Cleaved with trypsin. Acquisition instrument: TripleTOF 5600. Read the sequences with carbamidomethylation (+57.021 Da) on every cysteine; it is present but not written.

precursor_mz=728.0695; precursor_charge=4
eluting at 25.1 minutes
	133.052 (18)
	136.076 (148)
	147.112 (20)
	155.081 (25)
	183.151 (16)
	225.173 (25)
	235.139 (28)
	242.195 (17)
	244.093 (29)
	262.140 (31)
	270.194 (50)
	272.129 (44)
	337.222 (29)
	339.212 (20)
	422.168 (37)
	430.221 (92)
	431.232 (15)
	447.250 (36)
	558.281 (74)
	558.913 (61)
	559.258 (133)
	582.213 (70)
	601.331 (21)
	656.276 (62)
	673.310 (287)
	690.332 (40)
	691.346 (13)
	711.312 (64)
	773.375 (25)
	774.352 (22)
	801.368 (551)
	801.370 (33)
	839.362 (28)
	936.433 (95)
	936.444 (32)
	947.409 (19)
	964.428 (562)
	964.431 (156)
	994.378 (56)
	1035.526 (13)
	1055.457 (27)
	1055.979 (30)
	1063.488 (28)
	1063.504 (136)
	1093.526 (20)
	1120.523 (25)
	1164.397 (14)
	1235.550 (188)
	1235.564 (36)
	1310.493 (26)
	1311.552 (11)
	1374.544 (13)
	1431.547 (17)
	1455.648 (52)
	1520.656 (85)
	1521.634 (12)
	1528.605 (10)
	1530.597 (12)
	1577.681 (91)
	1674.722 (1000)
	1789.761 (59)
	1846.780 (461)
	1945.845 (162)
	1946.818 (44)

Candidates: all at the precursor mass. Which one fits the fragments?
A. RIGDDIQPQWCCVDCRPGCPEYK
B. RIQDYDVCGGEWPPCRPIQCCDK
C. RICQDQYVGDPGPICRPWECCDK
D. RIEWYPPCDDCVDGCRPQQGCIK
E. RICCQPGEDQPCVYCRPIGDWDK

The answer is C. Ion types: b and y; matched: 2 for A, 4 for B, 21 for C, 3 for D and 4 for E.

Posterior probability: 0.99
Interpreted peaks:
imm. Y 136.076
y1 147.112
internal PG 155.081
a2 242.195
internal QD 244.093
y2 262.140
b2 270.194
y3 422.168
b3 430.221
b4 558.281
y13+++ 558.913
b5-NH3 656.276
b5 673.310
a6 773.375
b6 801.368
a7 936.433
b7-NH3 947.409
y16-H2O++ 964.428
b7 964.431
y7 994.378
b8 1063.504
b9 1120.523
b10 1235.550
y9 1310.493
y21-H2O++ 1311.552
y11 1520.656
y12 1577.681
y13 1674.722
y14 1789.761
y15 1846.780
y16 1945.845